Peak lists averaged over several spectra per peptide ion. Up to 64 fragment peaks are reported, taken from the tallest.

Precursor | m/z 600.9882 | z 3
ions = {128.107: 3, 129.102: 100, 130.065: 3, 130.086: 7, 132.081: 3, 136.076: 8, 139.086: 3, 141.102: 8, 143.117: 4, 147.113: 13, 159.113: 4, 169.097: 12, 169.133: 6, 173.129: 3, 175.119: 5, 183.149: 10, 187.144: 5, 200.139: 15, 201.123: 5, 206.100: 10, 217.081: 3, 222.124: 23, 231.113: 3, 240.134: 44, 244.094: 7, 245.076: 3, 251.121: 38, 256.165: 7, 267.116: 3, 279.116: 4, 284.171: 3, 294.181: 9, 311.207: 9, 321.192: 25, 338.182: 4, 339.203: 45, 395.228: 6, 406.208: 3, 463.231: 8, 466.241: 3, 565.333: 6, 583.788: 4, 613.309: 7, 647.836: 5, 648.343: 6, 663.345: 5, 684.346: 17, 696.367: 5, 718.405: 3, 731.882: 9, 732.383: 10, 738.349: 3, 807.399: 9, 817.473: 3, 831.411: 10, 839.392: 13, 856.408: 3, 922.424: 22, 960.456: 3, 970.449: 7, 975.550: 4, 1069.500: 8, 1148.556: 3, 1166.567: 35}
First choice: Q[-17.0265]KVPAKPVNC[+57.0215]MGLTFK
Confidence: 0.99
PTMs: cyclisation to pyroglutamate on Q1 and carbamidomethylation on C10 | Explained intensity: 60% | Bonds covered: 10 of 15 | Protein: Dihydroorotate dehydrogenase (quinone) (pyrD, P0A7E1) | Location: 40-55 | Taxon: Escherichia coli
Ions assigned: y1-H2O 129.102, y1-NH3 130.086, internal PA-CO 141.102, y1 147.113, internal PA 169.097, internal AK 200.139, b2-H2O 222.124, b2 240.134, y2 294.181, a3 311.207, b3-H2O 321.192, b3 339.203, y3 395.228, y5 565.333, y10++ 583.788, y11++ 647.836, y11++ isotope 648.343, y13++ 731.882, y13++ isotope 732.383, y7 856.408, y8 970.449, y10-H2O 1148.556, y10 1166.567

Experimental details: Sample organism: Escherichia coli. Fragmented by HCD.